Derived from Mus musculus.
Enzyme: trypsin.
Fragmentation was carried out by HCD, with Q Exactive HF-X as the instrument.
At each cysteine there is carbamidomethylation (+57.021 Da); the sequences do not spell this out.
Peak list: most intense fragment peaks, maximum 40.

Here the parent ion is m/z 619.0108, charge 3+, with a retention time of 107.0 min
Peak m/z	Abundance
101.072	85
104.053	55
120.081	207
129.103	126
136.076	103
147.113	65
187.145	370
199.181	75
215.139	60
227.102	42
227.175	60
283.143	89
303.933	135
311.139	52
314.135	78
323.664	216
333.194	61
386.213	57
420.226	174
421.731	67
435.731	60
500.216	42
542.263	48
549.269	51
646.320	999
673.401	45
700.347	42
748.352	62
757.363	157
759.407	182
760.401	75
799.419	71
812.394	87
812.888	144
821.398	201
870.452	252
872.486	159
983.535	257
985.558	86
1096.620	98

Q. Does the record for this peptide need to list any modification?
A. No.

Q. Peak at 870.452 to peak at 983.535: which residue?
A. Observed difference: 113.083. Matching residue: leucine or isoleucine (L/I). Residue mass: 113.084.

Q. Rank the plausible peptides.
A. FYFKNVAILIPESWK (99%)

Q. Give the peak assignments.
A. 147.11 = y1; 333.19 = y2; 420.23 = y3; 549.27 = y4; 646.32 = y5; 323.66 = y5²⁺; 759.41 = y6; 872.49 = y7; 311.14 = b2; 700.35 = b5; 799.42 = b6; 870.45 = b7; 435.73 = b7²⁺; 983.54 = b8; 1096.62 = b9; 129.10 = y1-H2O; 283.14 = a2; 199.18 = IL-CO internal; 227.10 = PE internal; 227.18 = IL internal; 314.14 = PES internal; 500.22 = PESW internal; 120.08 = imm. F; 136.08 = imm. Y